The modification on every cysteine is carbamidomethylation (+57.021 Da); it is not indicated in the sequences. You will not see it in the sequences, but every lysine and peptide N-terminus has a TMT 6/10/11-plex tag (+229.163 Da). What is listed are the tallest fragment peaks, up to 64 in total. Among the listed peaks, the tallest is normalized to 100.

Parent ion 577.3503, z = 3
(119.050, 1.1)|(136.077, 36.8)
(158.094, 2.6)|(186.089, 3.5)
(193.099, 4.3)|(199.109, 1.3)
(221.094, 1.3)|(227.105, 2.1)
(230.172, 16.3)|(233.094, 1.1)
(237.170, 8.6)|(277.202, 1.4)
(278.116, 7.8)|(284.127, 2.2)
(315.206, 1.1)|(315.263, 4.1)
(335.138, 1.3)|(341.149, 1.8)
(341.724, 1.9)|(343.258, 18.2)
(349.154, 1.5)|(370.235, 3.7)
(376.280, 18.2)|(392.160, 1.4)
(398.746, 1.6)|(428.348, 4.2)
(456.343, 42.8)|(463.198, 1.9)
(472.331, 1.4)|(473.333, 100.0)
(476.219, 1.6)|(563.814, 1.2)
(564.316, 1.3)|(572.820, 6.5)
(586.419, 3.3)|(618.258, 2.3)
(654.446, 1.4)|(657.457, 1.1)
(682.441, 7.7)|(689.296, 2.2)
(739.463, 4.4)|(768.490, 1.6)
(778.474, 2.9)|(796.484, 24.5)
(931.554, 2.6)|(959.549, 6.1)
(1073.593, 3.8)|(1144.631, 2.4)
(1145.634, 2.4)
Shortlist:
* LIPEGGYNAIPK: 0.99
Elemental formula: C75[13C]8H134N16[15N]2O21; Error: +6.4 ppm; Share of listed intensity explained: 93%; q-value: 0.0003; Organism: Desulfitobacterium hafniense; Order not fixed by the main ion series: P3-E4
Peaks accounted for:
376.280: y1
473.333: y2
237.170: y2²⁺
586.419: y3
657.457: y4
343.258: b1
456.343: b2
682.441: b4
739.463: b5
796.484: b6
959.549: b7
1073.593: b8
1144.631: b9
778.474: b6-H2O
315.263: a1
428.348: a2
654.446: a4
768.490: a6
931.554: a7
158.094: internal-NA-CO
186.089: internal-NA
193.099: internal-GY-CO
199.109: internal-PE-CO
221.094: internal-GY
227.105: internal-PE
278.116: internal-YN
284.127: internal-PEG
335.138: internal-GYN
341.149: internal-PEGG
349.154: internal-YNA
392.160: internal-GGYN
618.258: internal-PEGGYN
136.077: imm(Y)
230.172: tag ion
1145.634: b9 13C

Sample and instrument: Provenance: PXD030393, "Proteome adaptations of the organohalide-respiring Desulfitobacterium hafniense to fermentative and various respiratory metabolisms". Species: Desulfitobacterium hafniense DCB-2. Digested with trypsin. Acquired on Orbitrap Fusion Lumos with HCD.